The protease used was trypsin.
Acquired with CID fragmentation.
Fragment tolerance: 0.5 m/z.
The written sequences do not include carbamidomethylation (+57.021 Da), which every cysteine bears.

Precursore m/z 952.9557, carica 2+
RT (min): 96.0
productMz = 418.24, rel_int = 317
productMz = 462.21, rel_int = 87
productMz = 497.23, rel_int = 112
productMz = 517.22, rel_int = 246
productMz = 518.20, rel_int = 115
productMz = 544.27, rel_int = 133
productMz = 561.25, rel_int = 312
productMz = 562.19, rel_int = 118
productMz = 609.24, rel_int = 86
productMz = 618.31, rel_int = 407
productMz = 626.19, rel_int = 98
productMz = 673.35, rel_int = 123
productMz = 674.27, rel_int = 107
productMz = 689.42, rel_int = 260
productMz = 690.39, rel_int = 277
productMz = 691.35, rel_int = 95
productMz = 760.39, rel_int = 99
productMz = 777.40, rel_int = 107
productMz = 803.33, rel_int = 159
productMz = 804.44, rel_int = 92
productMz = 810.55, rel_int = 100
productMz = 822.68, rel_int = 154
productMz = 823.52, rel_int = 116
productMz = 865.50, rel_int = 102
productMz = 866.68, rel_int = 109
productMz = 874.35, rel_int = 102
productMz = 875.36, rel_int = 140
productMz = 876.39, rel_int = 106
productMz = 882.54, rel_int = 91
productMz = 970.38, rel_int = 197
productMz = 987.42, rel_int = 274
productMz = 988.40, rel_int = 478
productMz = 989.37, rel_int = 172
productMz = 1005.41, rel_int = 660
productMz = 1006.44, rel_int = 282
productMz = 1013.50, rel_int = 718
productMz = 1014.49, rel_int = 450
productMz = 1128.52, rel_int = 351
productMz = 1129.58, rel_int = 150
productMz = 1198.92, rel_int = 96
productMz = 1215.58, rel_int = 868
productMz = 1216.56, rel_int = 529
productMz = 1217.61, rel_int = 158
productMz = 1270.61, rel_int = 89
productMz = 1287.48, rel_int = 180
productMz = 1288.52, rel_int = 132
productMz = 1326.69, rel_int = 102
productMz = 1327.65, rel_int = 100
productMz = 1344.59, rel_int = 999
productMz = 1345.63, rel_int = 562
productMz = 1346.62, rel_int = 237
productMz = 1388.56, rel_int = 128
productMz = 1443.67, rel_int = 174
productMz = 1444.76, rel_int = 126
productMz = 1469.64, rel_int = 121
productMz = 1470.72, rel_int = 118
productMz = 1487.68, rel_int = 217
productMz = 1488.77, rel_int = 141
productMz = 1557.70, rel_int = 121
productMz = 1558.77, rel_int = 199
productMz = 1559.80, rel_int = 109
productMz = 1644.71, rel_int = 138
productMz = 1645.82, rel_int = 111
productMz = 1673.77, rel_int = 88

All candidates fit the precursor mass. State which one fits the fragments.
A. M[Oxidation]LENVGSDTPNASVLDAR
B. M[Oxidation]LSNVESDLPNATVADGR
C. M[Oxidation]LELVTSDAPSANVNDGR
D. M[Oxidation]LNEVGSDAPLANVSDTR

B
The counts of b and y ions that match are 2 for A, 23 for B, 7 for C and 4 for D.

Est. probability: 99%
Fragment matches:
1344.59 y13
1215.58 y12
1013.50 y10
1005.41 b9
1345.63 y13+i
988.40 b9-17
1014.49 y10+i
618.31 y6
1128.52 y11
418.24 y4
561.25 b5
1006.44 b9+i
690.39 b6
987.42 b9-18
689.42 y7
517.22 y5
1487.68 b14
1558.77 b15
1287.48 b12
1443.67 y14
989.37 b9-17+i
803.33 y8
1129.58 y11+i
1488.77 b14+i
875.36 b8-17
1644.71 y16
544.27 b5-17
1288.52 b12+i
1388.56 b13
1444.76 y14+i
673.35 b6-17
1469.64 b14-18
1557.70 y15
1470.72 b14-18+i
562.19 b5+i
518.20 y5+i
1645.82 y16+i
1559.80 b15+i
777.40 b7
874.35 b8-18
760.39 b7-17
691.35 b6+i
804.44 y8+i
1270.61 b12-17
1673.77 b16
462.21 b4